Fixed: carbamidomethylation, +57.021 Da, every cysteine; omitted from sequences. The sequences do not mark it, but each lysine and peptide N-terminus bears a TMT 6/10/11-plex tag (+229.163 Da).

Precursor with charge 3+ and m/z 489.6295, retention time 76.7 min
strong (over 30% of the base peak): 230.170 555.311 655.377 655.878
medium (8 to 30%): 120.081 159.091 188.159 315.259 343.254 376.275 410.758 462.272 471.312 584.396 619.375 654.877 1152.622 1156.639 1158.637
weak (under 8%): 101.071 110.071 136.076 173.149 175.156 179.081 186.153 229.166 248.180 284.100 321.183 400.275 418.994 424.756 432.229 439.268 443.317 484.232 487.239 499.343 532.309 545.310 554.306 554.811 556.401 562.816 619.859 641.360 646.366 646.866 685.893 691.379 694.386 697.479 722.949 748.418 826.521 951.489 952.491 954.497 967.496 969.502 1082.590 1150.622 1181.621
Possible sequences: no reliable match

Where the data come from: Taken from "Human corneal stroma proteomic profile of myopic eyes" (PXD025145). The sample was sourced from Homo sapiens. Cross-sectional case-control study comparing the corneal stroma proteome of eyes with low versus high myopia, using lenticules removed during small incision lenticule extraction surgery. Nine eyes per group were pooled into three mixtures per group, labelled with TMT and analysed together in one multiplex split into fractions; key proteins were validated by PRM. Recorded for this sample: run type: fraction series; material: corneal stroma tissue (surgical lenticule); clinical group: myopia; tmt channels: low myopia (3 pools) and high myopia (3 pools); fraction: fraction 14. The digesting enzyme was trypsin. Mass spectrometer Q Exactive, fragmentation HCD.